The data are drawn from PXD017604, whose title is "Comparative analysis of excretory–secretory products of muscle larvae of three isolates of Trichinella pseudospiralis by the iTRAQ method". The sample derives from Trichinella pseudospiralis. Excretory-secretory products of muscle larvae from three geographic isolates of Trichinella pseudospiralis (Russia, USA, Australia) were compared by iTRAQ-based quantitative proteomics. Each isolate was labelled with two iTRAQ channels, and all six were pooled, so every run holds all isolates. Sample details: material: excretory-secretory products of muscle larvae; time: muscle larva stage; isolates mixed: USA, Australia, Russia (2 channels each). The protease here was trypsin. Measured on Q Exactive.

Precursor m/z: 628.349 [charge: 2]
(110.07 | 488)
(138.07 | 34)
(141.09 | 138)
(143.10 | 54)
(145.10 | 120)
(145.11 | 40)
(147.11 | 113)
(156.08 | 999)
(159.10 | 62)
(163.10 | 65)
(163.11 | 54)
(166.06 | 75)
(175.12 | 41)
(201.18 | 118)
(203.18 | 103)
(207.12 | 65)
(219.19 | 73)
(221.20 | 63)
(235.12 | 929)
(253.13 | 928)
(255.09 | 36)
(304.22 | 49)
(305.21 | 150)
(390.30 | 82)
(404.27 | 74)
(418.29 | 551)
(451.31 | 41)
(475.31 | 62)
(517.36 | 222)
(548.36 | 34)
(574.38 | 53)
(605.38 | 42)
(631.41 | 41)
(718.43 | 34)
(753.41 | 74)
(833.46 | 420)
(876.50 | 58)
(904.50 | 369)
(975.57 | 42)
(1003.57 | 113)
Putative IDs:
* (itraq8)-IVGGSDAVPH	0.99
Modified residues: an iTRAQ 8-plex tag on the N-terminus
Chemical formula: C48[13C]7H90N15[15N]O17
Theoretical neutral mass: 1254.6875 Da
Explained intensity: 75%
Cleavages seen: 9 of 9
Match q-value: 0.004
Protein match: Cytohesin-3 (Cyth3, A0A0V1FR09)
Protein positions: 39-48
Specificity: one end was not made by the enzyme
Residues whose order the peaks leave open: none
Peaks accounted for: imm H (110.07) | y1-18 (138.07) | y1 (156.08) | y2-18 (235.12) | y2 (253.13) | a1 (390.30) | b1 (418.29) | b2 (517.36) | b3 (574.38) | b4 (631.41) | b5 (718.43) | b6 (833.46) | a7 (876.50) | b7 (904.50) | a8 (975.57) | b8 (1003.57)